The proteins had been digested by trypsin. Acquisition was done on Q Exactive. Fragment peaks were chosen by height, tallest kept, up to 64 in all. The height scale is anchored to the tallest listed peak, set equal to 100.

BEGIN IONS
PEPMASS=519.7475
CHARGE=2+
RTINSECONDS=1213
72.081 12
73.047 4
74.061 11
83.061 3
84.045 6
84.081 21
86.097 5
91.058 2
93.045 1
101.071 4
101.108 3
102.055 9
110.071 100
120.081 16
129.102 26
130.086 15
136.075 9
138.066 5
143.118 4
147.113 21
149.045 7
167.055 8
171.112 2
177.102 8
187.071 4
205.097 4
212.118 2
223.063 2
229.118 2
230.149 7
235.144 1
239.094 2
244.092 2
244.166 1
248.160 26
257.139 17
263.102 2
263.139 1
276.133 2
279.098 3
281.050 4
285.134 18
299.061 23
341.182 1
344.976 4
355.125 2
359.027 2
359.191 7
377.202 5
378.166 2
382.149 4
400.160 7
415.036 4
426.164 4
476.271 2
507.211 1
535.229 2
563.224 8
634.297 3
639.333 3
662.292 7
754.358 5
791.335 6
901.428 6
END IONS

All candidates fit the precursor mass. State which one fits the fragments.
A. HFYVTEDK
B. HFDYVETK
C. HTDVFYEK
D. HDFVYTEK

B
For the b and y ions, the match counts are 4 for A, 12 for B, 2 for C and 6 for D.

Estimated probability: 99%
Ions assigned: imm. V 72.081, imm. T 74.061, imm. E-H2O 84.045, imm. K-NH3 84.081, imm. K 101.108, imm. E 102.055, imm. H 110.071, imm. F 120.081, y1-H2O 129.102, y1-NH3 130.086, imm. Y 136.075, y1 147.113, int. VE 229.118, y2-H2O 230.149, int. YV-CO 235.144, y2 248.160, a2 257.139, int. FD 263.102, int. YV 263.139, int. DY 279.098, b2 285.134, y3-H2O 359.191, y3 377.202, int. DYV 378.166, b3-H2O 382.149, b3 400.160, int. FDY 426.164, y4 476.271, int. DYVE 507.211, a4 535.229, b4 563.224, a5 634.297, y5 639.333, b5 662.292, y6 754.358, b6 791.335, y7 901.428